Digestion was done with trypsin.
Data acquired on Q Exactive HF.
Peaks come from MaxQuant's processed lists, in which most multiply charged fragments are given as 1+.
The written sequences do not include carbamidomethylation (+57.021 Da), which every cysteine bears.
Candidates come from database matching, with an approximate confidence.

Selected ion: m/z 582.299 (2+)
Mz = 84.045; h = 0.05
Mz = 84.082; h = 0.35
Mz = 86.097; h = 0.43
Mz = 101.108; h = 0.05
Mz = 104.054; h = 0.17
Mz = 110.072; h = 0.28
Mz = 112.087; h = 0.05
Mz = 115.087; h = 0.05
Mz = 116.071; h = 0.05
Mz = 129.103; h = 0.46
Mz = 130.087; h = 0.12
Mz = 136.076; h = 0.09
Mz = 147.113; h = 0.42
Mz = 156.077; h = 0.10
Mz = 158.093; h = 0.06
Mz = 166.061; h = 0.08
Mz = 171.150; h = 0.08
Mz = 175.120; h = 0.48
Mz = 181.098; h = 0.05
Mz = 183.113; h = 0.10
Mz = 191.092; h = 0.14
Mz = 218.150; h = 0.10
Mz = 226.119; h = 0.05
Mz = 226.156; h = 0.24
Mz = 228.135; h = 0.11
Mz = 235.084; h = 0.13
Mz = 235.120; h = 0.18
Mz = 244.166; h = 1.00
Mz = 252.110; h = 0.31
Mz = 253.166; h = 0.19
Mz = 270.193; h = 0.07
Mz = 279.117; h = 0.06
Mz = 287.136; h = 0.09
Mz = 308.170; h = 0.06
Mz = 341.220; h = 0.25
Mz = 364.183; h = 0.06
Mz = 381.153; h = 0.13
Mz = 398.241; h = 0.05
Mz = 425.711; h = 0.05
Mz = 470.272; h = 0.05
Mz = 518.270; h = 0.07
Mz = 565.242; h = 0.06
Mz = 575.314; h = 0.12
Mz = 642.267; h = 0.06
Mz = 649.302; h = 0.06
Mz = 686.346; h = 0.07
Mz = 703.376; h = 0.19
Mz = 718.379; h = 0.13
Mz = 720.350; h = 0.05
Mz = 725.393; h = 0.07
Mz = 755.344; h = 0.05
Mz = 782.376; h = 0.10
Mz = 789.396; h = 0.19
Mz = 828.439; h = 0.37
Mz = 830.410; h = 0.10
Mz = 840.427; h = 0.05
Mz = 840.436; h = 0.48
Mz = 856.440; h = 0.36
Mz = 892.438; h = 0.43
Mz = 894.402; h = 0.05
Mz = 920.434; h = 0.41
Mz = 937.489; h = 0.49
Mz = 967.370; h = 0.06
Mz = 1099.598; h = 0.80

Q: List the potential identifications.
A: LRPM[+15.9949]TSSMPK (highly likely)

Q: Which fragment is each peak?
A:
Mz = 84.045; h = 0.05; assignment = unknown
Mz = 84.082; h = 0.35; assignment = imm. K-17
Mz = 86.097; h = 0.43; assignment = imm. L/I
Mz = 101.108; h = 0.05; assignment = imm. K
Mz = 104.054; h = 0.17; assignment = imm. M
Mz = 110.072; h = 0.28; assignment = unknown
Mz = 112.087; h = 0.05; assignment = imm. R-17
Mz = 115.087; h = 0.05; assignment = unknown
Mz = 116.071; h = 0.05; assignment = unknown
Mz = 129.103; h = 0.46; assignment = y1-18
Mz = 130.087; h = 0.12; assignment = y1-17
Mz = 136.076; h = 0.09; assignment = unknown
Mz = 147.113; h = 0.42; assignment = y1
Mz = 156.077; h = 0.10; assignment = unknown
Mz = 158.093; h = 0.06; assignment = unknown
Mz = 166.061; h = 0.08; assignment = unknown
Mz = 171.150; h = 0.08; assignment = unknown
Mz = 175.120; h = 0.48; assignment = unknown
Mz = 181.098; h = 0.05; assignment = unknown
Mz = 183.113; h = 0.10; assignment = unknown
Mz = 191.092; h = 0.14; assignment = unknown
Mz = 218.150; h = 0.10; assignment = unknown
Mz = 226.119; h = 0.05; assignment = unknown
Mz = 226.156; h = 0.24; assignment = y2-18
Mz = 228.135; h = 0.11; assignment = unknown
Mz = 235.084; h = 0.13; assignment = unknown
Mz = 235.120; h = 0.18; assignment = unknown
Mz = 244.166; h = 1.00; assignment = y2
Mz = 252.110; h = 0.31; assignment = unknown
Mz = 253.166; h = 0.19; assignment = b2-17
Mz = 270.193; h = 0.07; assignment = b2
Mz = 279.117; h = 0.06; assignment = unknown
Mz = 287.136; h = 0.09; assignment = unknown
Mz = 308.170; h = 0.06; assignment = b5^2+
Mz = 341.220; h = 0.25; assignment = unknown
Mz = 364.183; h = 0.06; assignment = unknown
Mz = 381.153; h = 0.13; assignment = unknown
Mz = 398.241; h = 0.05; assignment = unknown
Mz = 425.711; h = 0.05; assignment = unknown
Mz = 470.272; h = 0.05; assignment = unknown
Mz = 518.270; h = 0.07; assignment = unknown
Mz = 565.242; h = 0.06; assignment = unknown
Mz = 575.314; h = 0.12; assignment = unknown
Mz = 642.267; h = 0.06; assignment = unknown
Mz = 649.302; h = 0.06; assignment = unknown
Mz = 686.346; h = 0.07; assignment = unknown
Mz = 703.376; h = 0.19; assignment = unknown
Mz = 718.379; h = 0.13; assignment = unknown
Mz = 720.350; h = 0.05; assignment = unknown
Mz = 725.393; h = 0.07; assignment = b7-64
Mz = 755.344; h = 0.05; assignment = unknown
Mz = 782.376; h = 0.10; assignment = unknown
Mz = 789.396; h = 0.19; assignment = b7
Mz = 828.439; h = 0.37; assignment = unknown
Mz = 830.410; h = 0.10; assignment = y8-64
Mz = 840.427; h = 0.05; assignment = unknown
Mz = 840.436; h = 0.48; assignment = unknown
Mz = 856.440; h = 0.36; assignment = b8-64
Mz = 892.438; h = 0.43; assignment = a8
Mz = 894.402; h = 0.05; assignment = y8
Mz = 920.434; h = 0.41; assignment = b8
Mz = 937.489; h = 0.49; assignment = unknown
Mz = 967.370; h = 0.06; assignment = unknown
Mz = 1099.598; h = 0.80; assignment = unknown

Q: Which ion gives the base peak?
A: The ion at m/z 244.166 is y2, corresponding to the last 2 residues (PK), charge 1+.

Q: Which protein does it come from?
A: D-glycero-alpha-D-manno-heptose 1-phosphate guanylyltransferase (hddC2, A0ABY3ZGF4), residues 14 to 23.

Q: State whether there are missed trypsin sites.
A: No missed cleavages.

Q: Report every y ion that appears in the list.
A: y1, y2 and y8.